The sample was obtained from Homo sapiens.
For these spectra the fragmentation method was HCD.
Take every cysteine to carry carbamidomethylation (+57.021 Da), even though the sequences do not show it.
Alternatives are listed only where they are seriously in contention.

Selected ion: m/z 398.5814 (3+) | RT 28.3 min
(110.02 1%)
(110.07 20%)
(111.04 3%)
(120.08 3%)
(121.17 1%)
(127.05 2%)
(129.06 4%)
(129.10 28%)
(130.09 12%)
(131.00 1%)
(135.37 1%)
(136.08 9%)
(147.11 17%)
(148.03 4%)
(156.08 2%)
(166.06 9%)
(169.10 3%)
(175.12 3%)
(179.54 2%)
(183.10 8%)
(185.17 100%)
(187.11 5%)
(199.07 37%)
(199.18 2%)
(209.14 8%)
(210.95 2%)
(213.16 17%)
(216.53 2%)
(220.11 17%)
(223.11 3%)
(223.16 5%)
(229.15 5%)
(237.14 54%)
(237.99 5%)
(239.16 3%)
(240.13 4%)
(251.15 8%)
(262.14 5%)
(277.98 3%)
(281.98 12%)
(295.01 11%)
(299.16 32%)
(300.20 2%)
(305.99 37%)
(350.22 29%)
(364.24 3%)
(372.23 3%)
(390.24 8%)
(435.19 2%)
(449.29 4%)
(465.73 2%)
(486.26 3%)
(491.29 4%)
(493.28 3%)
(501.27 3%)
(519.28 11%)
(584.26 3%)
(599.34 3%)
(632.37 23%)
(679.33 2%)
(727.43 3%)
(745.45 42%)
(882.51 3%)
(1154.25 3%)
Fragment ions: a2 185.17 | int. VH 237.14 | y6 745.45 | int. IVH 350.22 | y1-H2O 129.10 | y5 632.37 | immonium H 110.07 | b2 213.16 | y1 147.11 | y1-NH3 130.09 | y4 519.28 | int. HI 251.15 | y3 390.24 | int. VH-CO 209.14 | y3-NH3++ 187.11 | int. HI-CO 223.16 | y2 262.14 | b4 449.29 | y8++ 491.29 | y4-H2O 501.27 | int. IEKD 486.26 | y7 882.51 | y3-H2O 372.23 | y6-H2O 727.43 | int. HII 364.24 | int. HIIE 493.28
Proposed peptide: VIVHIIEKDK, probability 99%
Calculated mass: 1192.7180 Da
Mass error: +3.7 ppm
Source protein: Proteasome subunit beta type-3 (PSMB3, P49720)
Location: 185-194
Measured neutral mass: 1192.722 Da
Residues the ladder does not order: V1-I2